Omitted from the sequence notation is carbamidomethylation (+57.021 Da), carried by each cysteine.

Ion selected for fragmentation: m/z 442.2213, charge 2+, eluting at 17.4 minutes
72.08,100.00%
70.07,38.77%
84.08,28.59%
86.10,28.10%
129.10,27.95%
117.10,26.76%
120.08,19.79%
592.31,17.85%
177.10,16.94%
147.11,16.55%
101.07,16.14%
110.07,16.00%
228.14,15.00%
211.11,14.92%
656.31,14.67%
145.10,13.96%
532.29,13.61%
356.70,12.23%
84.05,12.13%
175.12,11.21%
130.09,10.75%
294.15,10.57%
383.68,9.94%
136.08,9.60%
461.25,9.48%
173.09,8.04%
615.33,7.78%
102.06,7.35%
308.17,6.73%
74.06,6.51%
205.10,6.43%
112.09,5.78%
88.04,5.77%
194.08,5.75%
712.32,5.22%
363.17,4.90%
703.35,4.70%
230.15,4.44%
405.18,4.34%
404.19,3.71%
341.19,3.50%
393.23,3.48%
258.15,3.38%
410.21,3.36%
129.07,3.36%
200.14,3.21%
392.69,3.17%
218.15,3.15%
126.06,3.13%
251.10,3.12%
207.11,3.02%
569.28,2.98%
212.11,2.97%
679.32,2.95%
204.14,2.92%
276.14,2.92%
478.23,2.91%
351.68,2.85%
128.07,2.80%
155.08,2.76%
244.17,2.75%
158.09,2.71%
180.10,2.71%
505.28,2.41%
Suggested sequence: VQSFQM(+15.99)K
Probability: 99%
Next best: -
Mods: oxidation on M6; Formula: C38H62N10O12S; Mass error: +1.3 ppm; Share of listed intensity explained: 51%; Measured neutral mass: 882.428 Da
Ions assigned: 72.08: Imm-V, 84.05: Imm-Q-NH3, 84.08: Imm-K-NH3, 101.07: Imm-Q, 120.08: Imm-F, 129.10: y1-H2O, 130.09: y1-NH3, 147.11: y1, 200.14: a2, 211.11: b2-NH3, 228.14: b2, 230.15: y2-CH4SO, 276.14: y2-H2O, 294.15: y2, 363.17: int QSF, 383.68: y6-H2O++, 392.69: y6++, 405.18: y3-NH3, 505.28: y4-CH4SO, 569.28: y4, 592.31: y5-CH4SO, 656.31: y5

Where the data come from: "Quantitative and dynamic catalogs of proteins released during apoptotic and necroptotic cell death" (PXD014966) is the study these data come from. Sample source (organism): Homo sapiens. Experimental condition: time: 7 h; method: label-free. Digestion: trypsin. Which fragmentation method? HCD.